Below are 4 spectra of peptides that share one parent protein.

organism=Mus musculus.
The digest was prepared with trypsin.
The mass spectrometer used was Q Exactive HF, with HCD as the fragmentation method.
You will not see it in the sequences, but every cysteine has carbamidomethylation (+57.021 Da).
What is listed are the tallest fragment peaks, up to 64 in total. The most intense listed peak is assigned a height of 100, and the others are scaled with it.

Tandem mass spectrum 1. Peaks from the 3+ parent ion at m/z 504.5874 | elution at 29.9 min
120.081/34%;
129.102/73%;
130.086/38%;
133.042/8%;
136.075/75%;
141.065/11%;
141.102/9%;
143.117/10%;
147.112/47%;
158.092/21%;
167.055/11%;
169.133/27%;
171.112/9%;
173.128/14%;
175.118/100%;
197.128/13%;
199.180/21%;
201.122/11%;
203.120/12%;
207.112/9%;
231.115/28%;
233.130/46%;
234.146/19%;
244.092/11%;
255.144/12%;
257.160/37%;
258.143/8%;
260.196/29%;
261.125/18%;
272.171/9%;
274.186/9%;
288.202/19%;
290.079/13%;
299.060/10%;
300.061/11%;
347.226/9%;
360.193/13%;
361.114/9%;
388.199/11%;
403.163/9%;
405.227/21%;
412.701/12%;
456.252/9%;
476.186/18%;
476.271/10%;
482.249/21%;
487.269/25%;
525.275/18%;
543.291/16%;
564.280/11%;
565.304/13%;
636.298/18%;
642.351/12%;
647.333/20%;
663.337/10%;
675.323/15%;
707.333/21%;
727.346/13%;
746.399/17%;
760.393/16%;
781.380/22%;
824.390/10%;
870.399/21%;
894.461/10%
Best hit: KAGAQSVYACELSK (99%)
Peak annotations: {"b3-H2O 2+": 120.08, "y1-H2O": 129.10, "y1-NH3": 130.09, "imm(C(cam))": 133.04, "imm(Y)": 136.08, "y1": 147.11, "y2": 234.15, "b3": 257.16, "y3": 347.23, "internal ACE": 361.11, "internal CEL": 403.16, "b5": 456.25, "y4": 476.27, "b6-H2O": 525.28, "b6": 543.29, "y5": 636.30, "b7": 642.35, "y6": 707.33, "y7": 870.40}

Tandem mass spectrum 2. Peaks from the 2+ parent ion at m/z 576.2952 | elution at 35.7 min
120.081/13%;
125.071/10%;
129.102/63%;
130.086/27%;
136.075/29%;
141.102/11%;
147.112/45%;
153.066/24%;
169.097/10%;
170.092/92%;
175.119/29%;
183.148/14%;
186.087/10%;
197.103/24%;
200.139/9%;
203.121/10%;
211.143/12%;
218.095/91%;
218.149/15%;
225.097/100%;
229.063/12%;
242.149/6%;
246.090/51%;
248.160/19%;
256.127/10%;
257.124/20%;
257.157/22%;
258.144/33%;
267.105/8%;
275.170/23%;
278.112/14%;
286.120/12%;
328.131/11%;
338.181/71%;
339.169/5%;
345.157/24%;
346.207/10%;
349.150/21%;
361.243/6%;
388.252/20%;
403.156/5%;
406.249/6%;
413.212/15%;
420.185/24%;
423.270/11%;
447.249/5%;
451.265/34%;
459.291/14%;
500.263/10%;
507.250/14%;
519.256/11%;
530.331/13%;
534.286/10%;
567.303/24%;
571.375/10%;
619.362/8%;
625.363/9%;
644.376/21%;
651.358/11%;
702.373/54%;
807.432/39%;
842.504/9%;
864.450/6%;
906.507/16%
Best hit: NMVYNAAIQK (99%)
Peak annotations: {"y1-H2O": 129.10, "y1-NH3": 130.09, "imm(Y)": 136.08, "y1": 147.11, "a2": 218.10, "b2-NH3": 229.06, "b2": 246.09, "internal NAA": 257.12, "y5-NH3 2+": 257.16, "y2-NH3": 258.14, "y2": 275.17, "b3-NH3": 328.13, "b3": 345.16, "internal YNA": 349.15, "y3": 388.25, "internal YNAA": 420.19, "y4": 459.29, "y5": 530.33, "y6": 644.38, "y7": 807.43, "y8": 906.51}

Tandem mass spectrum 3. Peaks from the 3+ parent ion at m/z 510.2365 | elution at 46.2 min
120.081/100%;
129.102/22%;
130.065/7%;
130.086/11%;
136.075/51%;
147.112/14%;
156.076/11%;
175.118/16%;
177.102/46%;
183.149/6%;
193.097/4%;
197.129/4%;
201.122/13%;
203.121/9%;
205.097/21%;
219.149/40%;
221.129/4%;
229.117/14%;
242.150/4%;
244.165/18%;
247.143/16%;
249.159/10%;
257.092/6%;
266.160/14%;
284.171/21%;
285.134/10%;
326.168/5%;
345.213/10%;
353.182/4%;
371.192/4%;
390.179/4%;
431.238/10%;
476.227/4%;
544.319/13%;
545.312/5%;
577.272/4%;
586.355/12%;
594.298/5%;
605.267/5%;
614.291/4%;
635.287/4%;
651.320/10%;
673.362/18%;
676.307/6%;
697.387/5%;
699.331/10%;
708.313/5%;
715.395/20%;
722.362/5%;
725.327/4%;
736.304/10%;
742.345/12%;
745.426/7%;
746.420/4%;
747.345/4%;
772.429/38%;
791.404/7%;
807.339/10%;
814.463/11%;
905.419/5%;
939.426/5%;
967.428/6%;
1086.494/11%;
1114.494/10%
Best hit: MGFRDEAAGYFHK (99%)
Peak annotations: {"imm(F)": 120.08, "y1-H2O": 129.10, "y1-NH3": 130.09, "imm(Y)": 136.08, "y1": 147.11, "y2-H2O": 266.16, "y2": 284.17, "y5 2+": 326.17, "y3": 431.24, "y4-NH3": 577.27, "y4": 594.30, "y5": 651.32, "y12 2+": 699.33, "a6": 708.31, "y6": 722.36, "b6": 736.30, "b7": 807.34, "y8-NH3": 905.42}

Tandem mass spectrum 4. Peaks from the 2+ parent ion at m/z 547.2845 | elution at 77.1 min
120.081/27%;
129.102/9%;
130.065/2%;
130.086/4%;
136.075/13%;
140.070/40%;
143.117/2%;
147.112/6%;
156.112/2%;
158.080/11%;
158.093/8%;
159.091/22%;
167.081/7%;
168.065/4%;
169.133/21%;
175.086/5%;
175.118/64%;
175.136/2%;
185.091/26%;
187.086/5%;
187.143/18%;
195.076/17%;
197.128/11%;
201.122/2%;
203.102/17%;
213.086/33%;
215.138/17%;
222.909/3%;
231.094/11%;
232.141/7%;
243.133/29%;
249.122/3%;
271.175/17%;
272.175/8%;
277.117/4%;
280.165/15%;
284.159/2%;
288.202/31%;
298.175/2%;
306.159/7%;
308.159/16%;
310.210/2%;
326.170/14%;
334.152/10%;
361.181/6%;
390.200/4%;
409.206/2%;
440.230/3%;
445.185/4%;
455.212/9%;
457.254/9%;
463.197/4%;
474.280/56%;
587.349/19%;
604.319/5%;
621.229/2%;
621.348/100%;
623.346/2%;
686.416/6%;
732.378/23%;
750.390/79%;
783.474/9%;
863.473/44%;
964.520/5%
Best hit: ETLEFWLR (99%)
Peak annotations: {"imm(F)": 120.08, "y1-NH3": 158.09, "imm(W)": 159.09, "y1": 175.12, "internal TL-CO": 187.14, "internal TL-H2O": 197.13, "a2": 203.10, "b2-H2O": 213.09, "internal TL": 215.14, "b2": 231.09, "internal LE": 243.13, "internal EF-CO": 249.12, "y2-NH3": 271.18, "internal EF": 277.12, "y2": 288.20, "internal FW-CO": 306.16, "b3-H2O": 326.17, "internal FW": 334.15, "internal LEF": 390.20, "internal EFW-H2O": 445.19, "b4-H2O": 455.21, "y3-NH3": 457.25, "internal EFW": 463.20, "y3": 474.28, "y4-NH3": 604.32, "y4": 621.35, "y5-H2O": 732.38, "y5": 750.39, "y6": 863.47, "y7": 964.52}

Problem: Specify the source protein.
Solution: Protein arginine N-methyltransferase 9 (Prmt9, Q3U3W5).

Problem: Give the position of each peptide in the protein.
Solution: MGFRDEAAGYFHK (114-126), NMVYNAAIQK (163-172), KAGAQSVYACELSK (197-210), ETLEFWLR (632-639).

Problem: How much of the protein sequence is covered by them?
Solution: The coverage comes to 45 of 846 residues, or 5%.